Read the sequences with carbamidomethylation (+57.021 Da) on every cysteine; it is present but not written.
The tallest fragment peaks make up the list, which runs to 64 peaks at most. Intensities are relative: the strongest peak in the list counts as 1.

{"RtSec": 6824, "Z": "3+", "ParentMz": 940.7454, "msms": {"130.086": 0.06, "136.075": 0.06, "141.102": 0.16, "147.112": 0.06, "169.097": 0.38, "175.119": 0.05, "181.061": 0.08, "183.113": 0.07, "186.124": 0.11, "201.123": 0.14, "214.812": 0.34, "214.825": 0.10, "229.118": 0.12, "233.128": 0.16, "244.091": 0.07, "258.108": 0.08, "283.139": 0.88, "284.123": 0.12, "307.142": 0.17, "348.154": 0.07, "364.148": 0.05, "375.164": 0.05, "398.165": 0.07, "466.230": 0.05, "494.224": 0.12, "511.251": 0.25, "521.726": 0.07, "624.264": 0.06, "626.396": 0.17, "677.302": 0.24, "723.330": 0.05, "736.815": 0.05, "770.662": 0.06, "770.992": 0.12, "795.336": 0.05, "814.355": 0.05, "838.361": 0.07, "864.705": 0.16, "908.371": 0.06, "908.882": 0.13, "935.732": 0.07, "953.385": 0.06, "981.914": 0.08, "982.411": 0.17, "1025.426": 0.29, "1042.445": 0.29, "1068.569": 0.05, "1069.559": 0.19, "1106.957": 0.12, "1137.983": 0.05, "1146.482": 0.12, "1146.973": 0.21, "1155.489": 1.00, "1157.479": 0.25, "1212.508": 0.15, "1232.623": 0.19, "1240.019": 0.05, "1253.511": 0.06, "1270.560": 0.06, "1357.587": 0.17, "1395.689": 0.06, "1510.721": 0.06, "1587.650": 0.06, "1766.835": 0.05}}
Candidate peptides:
1. LDPANPYSFEVDDSIDGGNHGNAQCK (0.99)
Modified residues: only the fixed ones
Elemental formula: C118H174N34O45S
Calculated mass: 2819.2093 Da
Share of listed intensity explained: 71%
Bond coverage: 17 of 25
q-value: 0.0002
Neutral mass: 2819.214 Da
Order not shown by the fragments: L1-D2, P3-A4, E10-V11, G17-N19, G21-Q24
Ion assignments: 147.112 -> y1 +K; 307.142 -> y2 +C; 677.302 -> y6; 814.355 -> y7 +H; 1042.445 -> y10 +GGN; 521.726 -> y10 2+; 1157.479 -> y11 +D; 1270.560 -> y12 +I; 1357.587 -> y13 +S; 736.815 -> y14 2+ +D; 1587.650 -> y15 +D; 908.371 -> y17 2+ +EV; 981.914 -> y18 2+ +F; 1025.426 -> y19 2+ +S; 1106.957 -> y20 2+ +Y; 1155.489 -> y21 2+ +P; 1212.508 -> y22 2+ +N; 864.705 -> y24 3+ +PA; 229.118 -> b2 +LD; 511.251 -> b5 +PAN; 130.086 -> y1-NH3; 1146.482 -> y21-H2O 2+; 1146.973 -> y21-NH3 2+; 494.224 -> b5-NH3; 201.123 -> a2; 141.102 -> internal PA-CO; 169.097 -> internal PA; 283.139 -> internal PAN; 284.123 -> internal DPA; 348.154 -> internal PYS; 364.148 -> internal SFE; 375.164 -> internal NPY; 398.165 -> internal DPAN; 624.264 -> internal PYSFE; 723.330 -> internal PYSFEV; 136.075 -> imm(Y); 982.411 -> y18 2+ M+1

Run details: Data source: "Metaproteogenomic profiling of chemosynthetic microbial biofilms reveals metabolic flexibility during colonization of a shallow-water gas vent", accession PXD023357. The proteins had been digested by trypsin.